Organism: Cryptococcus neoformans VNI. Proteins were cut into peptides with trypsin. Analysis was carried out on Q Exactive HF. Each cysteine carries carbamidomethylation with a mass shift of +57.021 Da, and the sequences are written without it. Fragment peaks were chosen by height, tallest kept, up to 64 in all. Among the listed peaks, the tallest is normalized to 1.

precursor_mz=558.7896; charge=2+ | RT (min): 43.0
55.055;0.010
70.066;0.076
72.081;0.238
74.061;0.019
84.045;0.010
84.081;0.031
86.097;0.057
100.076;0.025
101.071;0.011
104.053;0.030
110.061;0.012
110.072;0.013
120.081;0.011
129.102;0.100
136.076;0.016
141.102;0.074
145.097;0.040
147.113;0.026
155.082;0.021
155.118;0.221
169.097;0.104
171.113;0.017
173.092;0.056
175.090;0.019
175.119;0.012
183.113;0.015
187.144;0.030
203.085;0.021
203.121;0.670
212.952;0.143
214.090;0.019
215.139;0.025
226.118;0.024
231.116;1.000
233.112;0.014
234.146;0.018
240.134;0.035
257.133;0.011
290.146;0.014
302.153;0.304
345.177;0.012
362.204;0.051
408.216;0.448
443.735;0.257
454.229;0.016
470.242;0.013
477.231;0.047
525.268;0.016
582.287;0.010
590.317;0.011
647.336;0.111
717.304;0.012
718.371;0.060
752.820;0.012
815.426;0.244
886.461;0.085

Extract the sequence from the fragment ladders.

The precursor at m/z 558.7896 with charge 2+ has a neutral mass of 1115.565 Da.

Take water plus a proton (19.018) as the start and read the y series from the C-terminus:
y1 147.113: +128.095 = K
y2 234.146: +87.033 = S
y3 362.204: +128.058 = Q
y4 477.231: +115.027 = D
y5 590.317: +113.086 = L/I
y6 647.336: +57.019 = G
y7 718.371: +71.035 = A
y8 815.426: +97.055 = P
y9 886.461: +71.035 = A
Mass difference, last y ion to MH+: 230.11 = a gap that could be M + V

b ladder, starting at 1.007 for a proton, read from the N-terminus:
b2 231.116: +230.109 = a gap that could be E + T, or M + V
b3 302.153: +71.037 = A
b5 470.242: +168.089 = a gap that could be A + P

Sequence with mass gaps: [230.109 Da]APAGLDQSK. Read L as L or I.

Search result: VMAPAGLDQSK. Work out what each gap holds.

Gap 230.109 -> VM (230.109)
The peptide's calculated mass is 1115.564 Da.

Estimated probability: 99%
Interpreted peaks: y1 at 147.11, y2 at 234.15, y3 at 362.20, y4 at 477.23, y5 at 590.32, y6 at 647.34, y7 at 718.37, y8 at 815.43, y8++ at 408.22, y9 at 886.46, y9++ at 443.74, b2 at 231.12, b3 at 302.15, b5 at 470.24, y1-H2O at 129.10, y3-NH3 at 345.18, a2 at 203.12, AP-CO internal at 141.10, AP internal at 169.10, GL internal at 171.11, MA-CO internal at 175.09, MA internal at 203.09, PAG internal at 226.12, APA internal at 240.13, PAGLD internal at 454.23, PAGLDQ internal at 582.29, Imm-P at 70.07, Imm-V at 72.08, Imm-Q-NH3 at 84.05, Imm-K-NH3 at 84.08, Imm-L/I at 86.10, Imm-Q at 101.07, Imm-M at 104.05